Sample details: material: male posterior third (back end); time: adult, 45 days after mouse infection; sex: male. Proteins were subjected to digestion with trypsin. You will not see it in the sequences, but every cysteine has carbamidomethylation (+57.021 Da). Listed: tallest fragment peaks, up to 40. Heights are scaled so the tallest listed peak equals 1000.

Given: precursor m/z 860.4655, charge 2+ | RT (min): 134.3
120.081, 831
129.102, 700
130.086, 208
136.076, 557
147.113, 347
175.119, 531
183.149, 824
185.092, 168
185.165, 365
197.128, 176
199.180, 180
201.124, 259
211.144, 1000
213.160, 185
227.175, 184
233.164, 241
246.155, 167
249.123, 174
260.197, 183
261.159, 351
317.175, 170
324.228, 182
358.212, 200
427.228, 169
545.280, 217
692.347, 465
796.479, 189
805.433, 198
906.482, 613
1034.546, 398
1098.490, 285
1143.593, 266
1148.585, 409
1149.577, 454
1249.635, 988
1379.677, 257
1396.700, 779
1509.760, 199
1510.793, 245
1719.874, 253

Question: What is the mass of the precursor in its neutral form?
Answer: 1718.916 Da, calculated as (m/z − 1.00728) × 2.

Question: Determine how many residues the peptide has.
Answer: Residue count: 14.

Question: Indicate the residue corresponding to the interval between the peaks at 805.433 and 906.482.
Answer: Here the gap is 101.049, a match for threonine (T) with its residue mass of 101.048.

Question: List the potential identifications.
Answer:
1) LPLFTNQTLFNQQR (prob. 99%)

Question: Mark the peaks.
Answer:
m/z 175.119: y1
m/z 545.280: y4
m/z 692.347: y5
m/z 805.433: y6
m/z 906.482: y7
m/z 1034.546: y8
m/z 1148.585: y9
m/z 1249.635: y10
m/z 1396.700: y11
m/z 1509.760: y12
m/z 211.144: b2
m/z 324.228: b3
m/z 1379.677: y11-NH3
m/z 183.149: a2
m/z 233.164: int(LF-CO)
m/z 249.123: int(FT)
m/z 261.159: int(LF)
m/z 358.212: int(PLF)
m/z 120.081: Imm-F